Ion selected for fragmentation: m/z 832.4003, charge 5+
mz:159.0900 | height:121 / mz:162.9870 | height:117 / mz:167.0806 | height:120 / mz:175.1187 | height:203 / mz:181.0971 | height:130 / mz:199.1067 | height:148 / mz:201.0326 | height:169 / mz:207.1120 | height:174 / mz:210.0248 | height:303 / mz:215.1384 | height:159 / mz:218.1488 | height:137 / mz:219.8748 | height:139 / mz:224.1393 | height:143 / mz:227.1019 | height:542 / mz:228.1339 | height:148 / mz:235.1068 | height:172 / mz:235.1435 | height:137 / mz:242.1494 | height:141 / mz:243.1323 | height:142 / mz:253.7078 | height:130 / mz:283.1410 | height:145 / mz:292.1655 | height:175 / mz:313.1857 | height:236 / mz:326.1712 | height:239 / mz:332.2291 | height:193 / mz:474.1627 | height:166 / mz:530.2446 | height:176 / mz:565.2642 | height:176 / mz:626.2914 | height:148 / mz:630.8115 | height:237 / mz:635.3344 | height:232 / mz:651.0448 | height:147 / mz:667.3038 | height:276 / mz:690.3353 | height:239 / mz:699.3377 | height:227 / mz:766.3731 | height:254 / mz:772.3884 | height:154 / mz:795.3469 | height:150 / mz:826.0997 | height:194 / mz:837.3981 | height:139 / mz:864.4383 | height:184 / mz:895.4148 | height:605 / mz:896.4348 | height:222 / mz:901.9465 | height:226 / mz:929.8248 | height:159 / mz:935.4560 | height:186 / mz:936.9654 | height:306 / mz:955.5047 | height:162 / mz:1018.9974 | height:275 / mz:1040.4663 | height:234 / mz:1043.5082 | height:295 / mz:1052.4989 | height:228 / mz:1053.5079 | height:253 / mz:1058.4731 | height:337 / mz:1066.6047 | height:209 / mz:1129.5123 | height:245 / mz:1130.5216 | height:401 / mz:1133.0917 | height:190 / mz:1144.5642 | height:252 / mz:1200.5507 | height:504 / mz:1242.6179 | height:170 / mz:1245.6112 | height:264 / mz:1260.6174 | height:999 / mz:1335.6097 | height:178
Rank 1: [Carbamyl]-LASTHDVEYAAYKIEGETTYAIQYHPEVYHSTDGKK
Est. probability: 35%
Other contenders: something else 65%
Assignments: y11 (1260.6174) | b10 (1130.5216) | y16^2 (936.9654) | b29^3 (1129.5123) | internal PEV (326.1712) | y12-H2O^2 (690.3353) | y11^2 (630.8115) | internal AIQ (313.1857) | y6 (635.3344) | y12^2 (699.3377) | b16^2 (896.4348) | y3 (332.2291) | y8 (935.4560) | b9^2 (530.2446) | y11-H2O (1242.6179) | y7 (772.3884) | internal PEVYH (626.2914) | b2 (228.1339)

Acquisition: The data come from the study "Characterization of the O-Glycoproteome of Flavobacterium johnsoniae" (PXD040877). The origin of the sample is Flavobacterium johnsoniae UW101. Cells fractionated into membrane, soluble and culture fluid; SDS-PAGE, 12 gel bands excised, in-gel trypsin digestion; label-free LC-MS/MS on Orbitrap Fusion Lumos. Recorded for this sample: strain: UW101; extract: SDS-PAGE gel bands, trypsin digest. For digestion, trypsin was used. Mass spectrometer: Orbitrap Fusion Lumos.